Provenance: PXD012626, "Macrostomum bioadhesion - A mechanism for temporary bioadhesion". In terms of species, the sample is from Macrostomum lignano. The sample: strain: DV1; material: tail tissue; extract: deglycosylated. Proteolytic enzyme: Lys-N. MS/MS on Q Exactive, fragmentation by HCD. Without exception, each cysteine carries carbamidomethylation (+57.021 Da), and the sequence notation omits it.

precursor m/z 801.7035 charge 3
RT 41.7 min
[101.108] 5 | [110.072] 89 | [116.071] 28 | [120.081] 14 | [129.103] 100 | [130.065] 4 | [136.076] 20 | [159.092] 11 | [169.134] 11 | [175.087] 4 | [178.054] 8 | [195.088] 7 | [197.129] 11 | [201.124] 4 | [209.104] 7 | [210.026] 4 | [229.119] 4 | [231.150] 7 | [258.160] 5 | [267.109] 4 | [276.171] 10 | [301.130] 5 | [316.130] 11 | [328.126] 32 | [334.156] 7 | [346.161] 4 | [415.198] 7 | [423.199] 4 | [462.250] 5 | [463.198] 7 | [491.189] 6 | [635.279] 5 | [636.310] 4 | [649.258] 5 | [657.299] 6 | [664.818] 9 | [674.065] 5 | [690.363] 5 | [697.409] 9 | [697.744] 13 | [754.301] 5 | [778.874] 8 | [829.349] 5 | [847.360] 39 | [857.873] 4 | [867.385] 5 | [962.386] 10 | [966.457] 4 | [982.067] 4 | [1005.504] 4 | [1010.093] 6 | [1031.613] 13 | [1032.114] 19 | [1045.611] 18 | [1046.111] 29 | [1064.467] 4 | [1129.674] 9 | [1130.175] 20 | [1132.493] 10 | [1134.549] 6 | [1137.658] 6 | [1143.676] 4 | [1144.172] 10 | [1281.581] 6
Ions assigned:
y3: 328.126
y4: 491.189
y6: 649.258
y8: 847.360
y9: 962.386
y11: 1132.493
y12++: 635.279
y19++: 1064.467
b2: 276.171
b3: 462.250
b5: 690.363
b8: 1005.504
b9: 1134.549
b10++: 636.310
b11++: 664.818
b13++: 778.874
y6-H2O++: 316.130
y8-H2O: 829.349
b2-H2O: 258.160
a1: 101.108
internal HG: 195.088
internal IS: 201.124
internal EV: 229.119
internal EH: 267.109
internal YH: 301.130
internal FW: 334.156
internal WEV: 415.198
internal HGID: 423.199
internal FWE: 463.198
internal PTGTYH: 657.299
immonium H: 110.072
immonium F: 120.081
immonium Y: 136.076
immonium W: 159.092
First choice: KFWEVISDEHGIDPTGTYHGD
Assignment confidence: confident
Bond coverage: 12 of 20 | Termini: one end was not made by the enzyme | Order not shown by the fragments: K1-F2, E4-V5, I6-D8, P14-T15, G16-T17, H19-D21